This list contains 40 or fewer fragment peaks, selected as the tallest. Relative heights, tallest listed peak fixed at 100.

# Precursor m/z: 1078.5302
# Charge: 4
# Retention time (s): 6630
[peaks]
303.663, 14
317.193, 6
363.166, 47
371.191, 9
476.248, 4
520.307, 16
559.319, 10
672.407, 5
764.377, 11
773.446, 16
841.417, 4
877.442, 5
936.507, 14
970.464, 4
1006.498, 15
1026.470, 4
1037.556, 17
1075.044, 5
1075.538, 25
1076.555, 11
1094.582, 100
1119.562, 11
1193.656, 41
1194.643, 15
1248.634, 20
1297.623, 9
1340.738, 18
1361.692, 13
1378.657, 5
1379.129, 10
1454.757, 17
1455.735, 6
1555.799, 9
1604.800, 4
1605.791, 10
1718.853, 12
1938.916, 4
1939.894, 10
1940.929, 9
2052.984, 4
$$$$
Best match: ADAIVHYAAESHNDNSLKDPSPFIYTNFVGTYTLLEAAR - 90%
Mods: none | Elemental formula: C194H288N50O62 | Intensity explained: 49% | Bond coverage: 14 of 38 | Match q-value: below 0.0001 | Source protein: dTDP-glucose 4,6-dehydratase (rfbB, A0AAX1K2Z4) | Residues: 76-114 | Species: Streptococcus mutans
Interpreted peaks:
317.193 → y(3)+
371.191 → b(4)+
559.319 → y(5)+
672.407 → y(6)+
773.446 → y(7)+
841.417 → b(8)+
936.507 → y(8)+
1026.470 → b(19)++
1037.556 → y(9)+
1076.555 → y(10)-H2O+
1094.582 → y(10)+
1193.656 → y(11)+
1378.657 → b(25)++
1454.757 → y(13)+
1555.799 → y(14)+
1718.853 → y(15)+
Probably co-isolated: AYQISQFDEPIGYNGWIEIELEDGSTKK/3 at m/z 1077.52, with b(3)+ 363.166, b(4)+ 476.248, y(5)+ 520.307, y(7)+ 764.377, y(9)+ 1006.498, y(11)+ 1248.634, y(14)+ 1604.800

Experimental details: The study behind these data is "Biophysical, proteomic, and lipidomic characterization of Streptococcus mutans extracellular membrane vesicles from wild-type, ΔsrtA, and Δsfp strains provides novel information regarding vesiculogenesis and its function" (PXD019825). The sample originates from Streptococcus mutans serotype C. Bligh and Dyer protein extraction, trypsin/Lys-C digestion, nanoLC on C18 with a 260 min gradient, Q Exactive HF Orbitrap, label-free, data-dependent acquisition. Digested with trypsin. Note that the instrument was Q Exactive HF.